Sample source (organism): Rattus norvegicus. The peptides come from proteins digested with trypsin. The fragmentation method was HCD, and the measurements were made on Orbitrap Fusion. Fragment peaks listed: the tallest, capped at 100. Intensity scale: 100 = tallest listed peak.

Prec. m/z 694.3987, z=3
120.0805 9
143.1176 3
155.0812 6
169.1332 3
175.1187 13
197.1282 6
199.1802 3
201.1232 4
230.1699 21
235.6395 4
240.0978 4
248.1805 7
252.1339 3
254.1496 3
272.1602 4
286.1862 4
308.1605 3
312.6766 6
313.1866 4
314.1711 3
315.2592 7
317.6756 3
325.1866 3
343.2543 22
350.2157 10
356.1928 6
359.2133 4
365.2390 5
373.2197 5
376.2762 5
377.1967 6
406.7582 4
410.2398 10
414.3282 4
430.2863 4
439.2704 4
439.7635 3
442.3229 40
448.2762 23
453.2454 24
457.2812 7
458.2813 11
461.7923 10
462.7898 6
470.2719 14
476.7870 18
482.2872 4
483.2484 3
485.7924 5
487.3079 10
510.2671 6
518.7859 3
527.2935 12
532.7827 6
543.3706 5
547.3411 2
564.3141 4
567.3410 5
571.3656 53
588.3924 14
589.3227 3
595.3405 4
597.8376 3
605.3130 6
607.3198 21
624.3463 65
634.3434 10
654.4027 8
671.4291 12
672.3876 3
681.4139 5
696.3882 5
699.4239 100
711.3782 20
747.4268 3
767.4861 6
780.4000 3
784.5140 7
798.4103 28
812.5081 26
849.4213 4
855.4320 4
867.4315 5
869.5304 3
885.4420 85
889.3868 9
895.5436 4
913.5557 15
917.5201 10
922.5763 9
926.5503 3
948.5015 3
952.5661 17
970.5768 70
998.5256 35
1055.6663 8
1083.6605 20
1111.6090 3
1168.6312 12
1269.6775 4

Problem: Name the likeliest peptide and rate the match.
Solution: [TMT6plex]-LVEQLTGLISSSPGPPTR
Certainty: 99%

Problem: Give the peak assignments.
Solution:
b4	699.4239
y9	885.4420
b7	970.5768
y6	624.3463
b3	571.3656
b2	442.3229
y10	998.5256
y8	798.4103
b5	812.5081
y4-NH3	453.2454
b1	343.2543
intact tag	230.1699
y6-NH3	607.3198
y7	711.3782
b8	1083.6605
b7-H2O	952.5661
b6	913.5557
y4	470.2719
y1	175.1187
a4	671.4291
y5	527.2935
y12	1168.6312
a8	1055.6663
a5	784.5140
a1	315.2592
int(PG)	155.0812
y5-NH3	510.2671
y6++	312.6766
y7++	356.1928
b4-H2O	681.4139
y9-H2O	867.4315
a3	543.3706
y3	373.2197
b6-H2O	895.5436
y4++	235.6395
y13	1269.6775
int(IS)	201.1232
int(LTG)	272.1602
a2	414.3282
y11	1111.6090
int(PGP)	252.1339
y8-H2O	780.4000
int(LTG-H2O)	254.1496

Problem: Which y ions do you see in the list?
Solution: y1, y3, y4, y5, y6, y7, y8, y9, y10, y11, y12 and y13.